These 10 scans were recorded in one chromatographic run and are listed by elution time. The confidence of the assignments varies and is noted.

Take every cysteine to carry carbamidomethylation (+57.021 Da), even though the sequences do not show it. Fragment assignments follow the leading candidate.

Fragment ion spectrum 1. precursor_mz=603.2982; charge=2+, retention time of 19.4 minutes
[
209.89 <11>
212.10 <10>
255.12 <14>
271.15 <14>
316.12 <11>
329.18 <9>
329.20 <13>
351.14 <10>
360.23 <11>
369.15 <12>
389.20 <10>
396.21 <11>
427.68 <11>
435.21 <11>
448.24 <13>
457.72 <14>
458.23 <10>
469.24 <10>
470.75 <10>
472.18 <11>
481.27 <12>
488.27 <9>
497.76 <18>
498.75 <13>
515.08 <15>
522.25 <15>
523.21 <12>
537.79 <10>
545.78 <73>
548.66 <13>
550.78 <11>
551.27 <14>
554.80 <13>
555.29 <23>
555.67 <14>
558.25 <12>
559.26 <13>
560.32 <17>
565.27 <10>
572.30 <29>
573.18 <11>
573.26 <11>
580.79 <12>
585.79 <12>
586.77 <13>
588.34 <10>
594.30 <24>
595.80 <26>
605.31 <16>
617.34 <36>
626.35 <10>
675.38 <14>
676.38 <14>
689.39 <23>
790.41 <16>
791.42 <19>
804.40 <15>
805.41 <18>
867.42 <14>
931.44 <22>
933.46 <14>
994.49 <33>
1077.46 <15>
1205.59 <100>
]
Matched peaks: y3 at 360.23 | y5 at 588.34 | y6 at 675.38 | y7 at 790.41 | y8++ at 469.24 | y9 at 994.49 | y9++ at 497.76 | b2 at 212.10 | parent-H2O++ at 594.30 | parent at 1205.59
Proposed peptide: NPGFDSVEGKR [highly likely]
Modified residues: none
Theoretical neutral mass: 1204.5836 Da
Bond coverage: 6 of 10

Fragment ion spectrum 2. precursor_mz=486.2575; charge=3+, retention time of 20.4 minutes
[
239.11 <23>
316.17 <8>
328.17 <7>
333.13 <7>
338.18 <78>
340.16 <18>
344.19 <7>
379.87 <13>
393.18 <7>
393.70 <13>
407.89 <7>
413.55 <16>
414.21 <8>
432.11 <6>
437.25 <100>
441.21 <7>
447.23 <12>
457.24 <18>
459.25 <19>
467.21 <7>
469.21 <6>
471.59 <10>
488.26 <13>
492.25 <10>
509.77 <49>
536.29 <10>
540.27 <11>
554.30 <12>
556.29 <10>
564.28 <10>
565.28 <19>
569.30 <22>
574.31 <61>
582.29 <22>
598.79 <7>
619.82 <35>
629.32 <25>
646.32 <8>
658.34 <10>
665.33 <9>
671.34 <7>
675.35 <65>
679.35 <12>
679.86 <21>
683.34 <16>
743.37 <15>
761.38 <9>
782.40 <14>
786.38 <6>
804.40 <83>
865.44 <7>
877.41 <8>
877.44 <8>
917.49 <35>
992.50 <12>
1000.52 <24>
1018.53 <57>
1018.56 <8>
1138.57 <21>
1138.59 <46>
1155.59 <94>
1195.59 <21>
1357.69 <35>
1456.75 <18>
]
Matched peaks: y2 at 338.18 | y6 at 782.40 | b7 at 675.35 | b8 at 804.40 | b10 at 1018.53 | b8-H2O at 786.38 | b10-H2O at 1000.52 | parent at 1456.75 | int(ETL) at 344.19
Proposed peptide: AYNLVGGETLTYR [about even]

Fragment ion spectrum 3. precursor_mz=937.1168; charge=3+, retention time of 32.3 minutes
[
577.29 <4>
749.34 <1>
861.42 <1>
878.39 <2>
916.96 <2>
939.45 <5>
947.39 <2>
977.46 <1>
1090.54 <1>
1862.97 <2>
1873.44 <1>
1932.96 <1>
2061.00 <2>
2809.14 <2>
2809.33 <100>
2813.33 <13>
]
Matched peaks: y7 at 577.29 | y9 at 749.34 | y10 at 878.39 | y11 at 977.46 | y12 at 1090.54 | y19 at 1862.97 | b8 at 947.39 | b16++ at 916.96 | b18 at 2061.00 | parent at 2809.33
Proposed peptide: LADCSERDPAKSEIFIVEGDSAGGSAK [about even]

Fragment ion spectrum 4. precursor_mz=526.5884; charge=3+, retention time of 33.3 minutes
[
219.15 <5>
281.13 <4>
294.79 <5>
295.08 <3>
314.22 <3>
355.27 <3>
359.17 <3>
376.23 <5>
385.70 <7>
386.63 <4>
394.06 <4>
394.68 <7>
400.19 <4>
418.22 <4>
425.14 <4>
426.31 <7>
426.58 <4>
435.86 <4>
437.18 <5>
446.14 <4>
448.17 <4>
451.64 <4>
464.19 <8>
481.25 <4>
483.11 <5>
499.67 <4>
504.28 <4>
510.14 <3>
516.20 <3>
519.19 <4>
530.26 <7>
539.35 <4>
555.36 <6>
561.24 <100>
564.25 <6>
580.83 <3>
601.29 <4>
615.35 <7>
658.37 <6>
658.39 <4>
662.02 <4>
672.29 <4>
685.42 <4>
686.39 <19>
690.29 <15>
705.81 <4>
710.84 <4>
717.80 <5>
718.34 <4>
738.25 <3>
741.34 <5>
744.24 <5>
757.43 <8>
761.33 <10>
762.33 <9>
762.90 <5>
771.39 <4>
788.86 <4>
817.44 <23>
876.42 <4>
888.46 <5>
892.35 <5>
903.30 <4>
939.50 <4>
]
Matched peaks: y3 at 464.19 | y4 at 561.24 | y4++ at 281.13 | y5 at 690.29 | y6 at 761.33 | b3 at 355.27 | b5 at 615.35 | b6 at 686.39 | b7 at 817.44 | b8 at 888.46 | y5-H2O at 672.29 | a6 at 658.39
Proposed peptide: LKLEMAMAEPCER [almost certain]
Modified residues: only the fixed ones
Theoretical neutral mass: 1576.7412 Da
Bond coverage: 7 of 12

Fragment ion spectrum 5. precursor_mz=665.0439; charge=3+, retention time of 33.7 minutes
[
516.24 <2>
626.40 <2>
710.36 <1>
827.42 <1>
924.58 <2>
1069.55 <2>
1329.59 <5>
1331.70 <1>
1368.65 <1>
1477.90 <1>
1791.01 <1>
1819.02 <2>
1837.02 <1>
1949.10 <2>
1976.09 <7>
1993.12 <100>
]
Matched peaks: y5 at 626.40 | y8 at 924.58 | y13 at 1477.90 | y16 at 1837.02 | b4 at 516.24 | b7 at 827.42 | b9 at 1069.55 | b16 at 1819.02 | a16 at 1791.01 | parent at 1993.12
Proposed peptide: RTEEPITLEAARPQIIR [highly likely]
Modified residues: none
Theoretical neutral mass: 1992.1116 Da
Bond coverage: 6 of 16

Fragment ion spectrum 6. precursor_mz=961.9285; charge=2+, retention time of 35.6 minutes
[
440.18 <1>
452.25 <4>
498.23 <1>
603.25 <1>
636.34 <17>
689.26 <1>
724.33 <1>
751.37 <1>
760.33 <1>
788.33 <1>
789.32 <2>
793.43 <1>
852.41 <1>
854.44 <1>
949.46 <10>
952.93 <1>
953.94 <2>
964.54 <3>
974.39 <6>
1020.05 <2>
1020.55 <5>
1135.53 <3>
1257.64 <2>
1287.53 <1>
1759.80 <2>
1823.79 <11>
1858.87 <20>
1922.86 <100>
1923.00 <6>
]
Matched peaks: y4 at 452.25 | y6 at 636.34 | y7 at 751.37 | y8 at 852.41 | y9 at 949.46 | y10 at 1135.53 | y18 at 1823.79 | b6 at 603.25 | b9 at 788.33 | b10 at 974.39 | b13 at 1287.53 | y18-CH4SO at 1759.80 | a9 at 760.33 | parent-H2O++ at 952.93 | parent at 1922.86
Proposed peptide: VPM[Oxidation]GSDGGAWPTDPSSAFK [highly likely]
Modified residues: oxidation on M3
Theoretical neutral mass: 1921.8516 Da
Bond coverage: 8 of 18

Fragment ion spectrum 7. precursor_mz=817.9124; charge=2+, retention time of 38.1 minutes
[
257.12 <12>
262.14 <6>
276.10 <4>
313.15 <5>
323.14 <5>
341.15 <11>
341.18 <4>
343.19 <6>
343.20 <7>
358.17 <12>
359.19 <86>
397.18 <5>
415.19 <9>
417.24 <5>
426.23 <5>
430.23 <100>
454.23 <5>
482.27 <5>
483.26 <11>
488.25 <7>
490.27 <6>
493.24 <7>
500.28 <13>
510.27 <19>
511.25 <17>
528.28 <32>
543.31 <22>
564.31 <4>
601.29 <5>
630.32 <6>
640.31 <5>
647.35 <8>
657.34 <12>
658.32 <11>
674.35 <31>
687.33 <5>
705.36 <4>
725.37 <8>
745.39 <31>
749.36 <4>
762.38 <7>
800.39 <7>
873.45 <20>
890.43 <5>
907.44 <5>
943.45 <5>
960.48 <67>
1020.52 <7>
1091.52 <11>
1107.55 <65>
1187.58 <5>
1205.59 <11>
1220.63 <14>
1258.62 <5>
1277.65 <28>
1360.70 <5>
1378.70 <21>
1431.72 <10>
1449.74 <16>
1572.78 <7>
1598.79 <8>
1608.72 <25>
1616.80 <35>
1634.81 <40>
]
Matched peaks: y2 at 262.14 | y3 at 359.19 | y4 at 430.23 | y5 at 543.31 | y6 at 674.35 | y7 at 745.39 | y8 at 873.45 | y9 at 960.48 | y10 at 1107.55 | y11 at 1220.63 | y12 at 1277.65 | y13 at 1378.70 | y14 at 1449.74 | y14++ at 725.37 | b3 at 257.12 | b4 at 358.17 | b5 at 415.19 | b6 at 528.28 | b8 at 762.38 | b9 at 890.43 | b12 at 1205.59 | y3-H2O at 341.18 | y12-H2O++ at 630.32 | y13-H2O at 1360.70 | y14-H2O at 1431.72 | b4-NH3 at 341.15 | b5-H2O at 397.18 | b6-H2O at 510.27 | b6-NH3 at 511.25 | b7-H2O at 657.34 | b7-NH3 at 658.32 | b10-H2O at 943.45 | b12-H2O at 1187.58 | b13-H2O at 1258.62 | a6 at 500.28 | parent at 1634.81 | int(ATGL) at 343.20
Proposed peptide: GQATGLFSQAMIAPDK [almost certain]
Modified residues: none
Theoretical neutral mass: 1633.8134 Da
Bond coverage: 13 of 15

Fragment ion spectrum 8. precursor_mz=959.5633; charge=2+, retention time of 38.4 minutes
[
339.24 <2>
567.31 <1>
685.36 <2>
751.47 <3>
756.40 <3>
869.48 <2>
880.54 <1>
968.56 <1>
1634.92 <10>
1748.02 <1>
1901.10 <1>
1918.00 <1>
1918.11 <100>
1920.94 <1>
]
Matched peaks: y7 at 685.36 | y8 at 756.40 | y9 at 869.48 | y10 at 968.56 | y16 at 1634.92 | y17 at 1748.02 | b7 at 751.47 | parent at 1918.11
Proposed peptide: LGIPLKEQAVLAGVEGAPR [highly likely]
Modified residues: none
Theoretical neutral mass: 1917.1047 Da
Bond coverage: 7 of 18

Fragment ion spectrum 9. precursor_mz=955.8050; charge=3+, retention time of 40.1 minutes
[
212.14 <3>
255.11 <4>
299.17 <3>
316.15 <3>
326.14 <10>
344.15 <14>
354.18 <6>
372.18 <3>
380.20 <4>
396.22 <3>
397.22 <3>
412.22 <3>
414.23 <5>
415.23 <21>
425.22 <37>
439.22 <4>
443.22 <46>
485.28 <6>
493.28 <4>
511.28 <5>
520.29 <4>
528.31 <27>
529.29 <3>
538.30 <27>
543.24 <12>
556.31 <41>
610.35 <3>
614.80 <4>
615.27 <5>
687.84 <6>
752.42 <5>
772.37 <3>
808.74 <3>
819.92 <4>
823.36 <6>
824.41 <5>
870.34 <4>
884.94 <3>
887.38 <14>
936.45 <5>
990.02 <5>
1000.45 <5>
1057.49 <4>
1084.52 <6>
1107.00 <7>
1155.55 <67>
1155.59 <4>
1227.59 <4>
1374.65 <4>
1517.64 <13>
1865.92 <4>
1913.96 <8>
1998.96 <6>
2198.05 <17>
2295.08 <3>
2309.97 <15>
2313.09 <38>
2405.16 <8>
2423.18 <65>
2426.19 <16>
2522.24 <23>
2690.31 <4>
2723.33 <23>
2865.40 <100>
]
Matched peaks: y4 at 543.24 | y7 at 887.38 | y8 at 1000.45 | y10 at 1227.59 | y11 at 1374.65 | y11++ at 687.84 | y17 at 1998.96 | y18++ at 1057.49 | y19++ at 1107.00 | y20++ at 1155.55 | y21 at 2423.18 | y22 at 2522.24 | y25 at 2723.33 | b5 at 344.15 | b6 at 443.22 | b7 at 556.31 | b9 at 752.42 | b17++ at 819.92 | b19 at 1865.92 | b20++ at 990.02 | y7-NH3 at 870.34 | y21-H2O at 2405.16 | b5-H2O at 326.14 | b6-H2O at 425.22 | b7-H2O at 538.30 | a6 at 415.23 | a7 at 528.31 | parent at 2865.40
Proposed peptide: AAGGSVIPVDSEHSAIFQVLQSECAHR [highly likely]
Modified residues: only the fixed ones
Theoretical neutral mass: 2864.3875 Da
Bond coverage: 12 of 26

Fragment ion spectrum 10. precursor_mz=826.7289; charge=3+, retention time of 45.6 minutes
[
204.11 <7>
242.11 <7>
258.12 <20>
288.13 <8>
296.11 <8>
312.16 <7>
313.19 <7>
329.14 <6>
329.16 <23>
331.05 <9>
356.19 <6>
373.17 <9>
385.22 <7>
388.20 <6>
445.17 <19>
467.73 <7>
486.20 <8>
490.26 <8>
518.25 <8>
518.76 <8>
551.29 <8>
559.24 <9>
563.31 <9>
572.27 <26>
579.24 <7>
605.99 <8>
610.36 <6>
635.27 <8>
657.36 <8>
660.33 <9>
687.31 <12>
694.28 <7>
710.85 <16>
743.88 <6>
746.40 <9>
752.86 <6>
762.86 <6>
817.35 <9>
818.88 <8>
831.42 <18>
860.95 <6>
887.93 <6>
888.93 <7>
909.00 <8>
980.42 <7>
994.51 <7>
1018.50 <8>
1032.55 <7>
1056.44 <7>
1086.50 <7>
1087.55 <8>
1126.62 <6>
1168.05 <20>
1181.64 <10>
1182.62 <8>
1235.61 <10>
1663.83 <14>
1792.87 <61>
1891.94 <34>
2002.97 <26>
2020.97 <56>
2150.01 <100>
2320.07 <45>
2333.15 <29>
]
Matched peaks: y8++ at 467.73 | y9++ at 518.25 | y15++ at 831.42 | y16 at 1792.87 | y17 at 1891.94 | y18 at 2020.97 | y19 at 2150.01 | b3 at 329.16 | b7 at 817.35 | y16-H2O++ at 887.93 | y18-H2O at 2002.97 | int(QEA) at 329.14 | int(WEE) at 445.17 | y9++ 13C at 518.76
Proposed peptide: AAWEEVMLEALEATGHHQEAQK [highly likely]
Modified residues: none
Theoretical neutral mass: 2477.1645 Da
Bond coverage: 7 of 21

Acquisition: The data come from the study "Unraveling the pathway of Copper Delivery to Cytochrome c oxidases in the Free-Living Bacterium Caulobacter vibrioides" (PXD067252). The sample derives from Caulobacter vibrioides NA1000. Sample details: strain: NA1000; material: whole cells. Digested with trypsin. Tandem mass spectra were obtained on timsTOF Pro.